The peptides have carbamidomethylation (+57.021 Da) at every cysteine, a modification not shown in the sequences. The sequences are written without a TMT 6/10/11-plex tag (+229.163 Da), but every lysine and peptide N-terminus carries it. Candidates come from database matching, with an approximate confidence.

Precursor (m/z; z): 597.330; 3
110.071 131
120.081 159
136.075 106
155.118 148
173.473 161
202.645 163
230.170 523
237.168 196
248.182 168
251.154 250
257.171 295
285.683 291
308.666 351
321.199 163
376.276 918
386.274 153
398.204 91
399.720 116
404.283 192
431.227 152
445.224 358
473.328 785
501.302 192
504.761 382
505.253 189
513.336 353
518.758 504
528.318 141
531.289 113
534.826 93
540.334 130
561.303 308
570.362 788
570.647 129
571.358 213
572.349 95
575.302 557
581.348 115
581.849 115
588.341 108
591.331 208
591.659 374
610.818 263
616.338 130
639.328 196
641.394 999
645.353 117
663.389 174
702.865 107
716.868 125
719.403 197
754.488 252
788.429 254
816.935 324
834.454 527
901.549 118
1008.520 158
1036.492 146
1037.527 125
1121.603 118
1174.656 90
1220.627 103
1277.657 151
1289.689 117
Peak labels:
* 110.071 = Imm-H
* 120.081 = Imm-F
* 230.170 = intact tag
* 251.154 = b2 2+
* 257.171 = y2 2+
* 285.683 = y3 2+
* 308.666 = b3 2+
* 321.199 = y4 2+
* 376.276 = y1
* 386.274 = b1
* 445.224 = b5 2+
* 501.302 = b2
* 513.336 = y2
* 518.758 = b6 2+
* 531.289 = y7 2+
* 570.362 = y3
* 575.302 = b7 2+
* 588.341 = a3
* 591.331 = parent-H2O 3+
* 591.659 = parent-NH3 3+
* 610.818 = b8 2+
* 639.328 = b9 2+
* 641.394 = y4
* 645.353 = y9 2+
* 702.865 = y10 2+
* 754.488 = y5
* 901.549 = y6
* 1008.520 = a6
* 1036.492 = b6
* 1174.656 = y8
* 1220.627 = b8
* 1277.657 = b9
* 1289.689 = y9
Top hit: RN[+0.9840]DICFLAGHK [99%]
Modified residues: deamidation on N2 | Formula: C73[13C]8H130N20[15N]2O21S | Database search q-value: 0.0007 | Measured neutral mass: 1788.968 Da | Order not shown by the fragments: none

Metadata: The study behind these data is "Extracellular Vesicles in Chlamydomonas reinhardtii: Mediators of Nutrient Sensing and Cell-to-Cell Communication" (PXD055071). The sample comes from Chlamydomonas reinhardtii. Sample conditions: material: extracellular vesicles from culture medium. The protein sample was treated with trypsin for digestion. Mass spectrometer: Orbitrap Fusion. Fragmentation method: HCD.